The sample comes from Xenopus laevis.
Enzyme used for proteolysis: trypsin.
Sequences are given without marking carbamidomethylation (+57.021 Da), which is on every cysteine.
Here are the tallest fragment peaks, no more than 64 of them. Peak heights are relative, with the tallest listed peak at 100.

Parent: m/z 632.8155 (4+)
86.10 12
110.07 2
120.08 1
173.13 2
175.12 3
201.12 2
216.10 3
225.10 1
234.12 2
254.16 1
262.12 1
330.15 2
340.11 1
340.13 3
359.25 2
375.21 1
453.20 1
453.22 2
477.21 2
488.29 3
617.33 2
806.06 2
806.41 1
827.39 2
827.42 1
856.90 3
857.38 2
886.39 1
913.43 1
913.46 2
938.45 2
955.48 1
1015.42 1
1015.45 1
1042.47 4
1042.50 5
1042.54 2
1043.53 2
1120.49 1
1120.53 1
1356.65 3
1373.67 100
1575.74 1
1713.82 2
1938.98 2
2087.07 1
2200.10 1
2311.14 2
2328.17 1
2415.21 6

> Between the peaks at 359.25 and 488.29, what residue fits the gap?
Observed 129.04, residue mass 129.04, matched to glutamate (E).

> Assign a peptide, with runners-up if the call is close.
ISQNFILHSDPRENMEEEALR (confident, 99%)

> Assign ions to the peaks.
175.12 is y1 | 359.25 is y3 | 488.29 is y4 | 617.33 is y5 | 1120.49 is y9 | 1373.67 is y11 | 1575.74 is y13 | 856.90 is y14++ | 913.43 is y15++ | 1938.98 is y16 | 1043.53 is y17++ | 2200.10 is y18 | 2328.17 is y19 | 2415.21 is y20 | 201.12 is b2 | 1356.65 is y11-NH3 | 2311.14 is y19-NH3 | 173.13 is a2 | 216.10 is int(SQ) | 225.10 is int(HS) | 234.12 is int(NF-CO) | 254.16 is int(PR) | 262.12 is int(NF) | 330.15 is int(SQN) | 340.13 is int(HSD) | 375.21 is int(NFI) | 453.22 is int(LHSD) | 477.21 is int(SQNF) | 86.10 is immonium L/I | 110.07 is immonium H | 120.08 is immonium F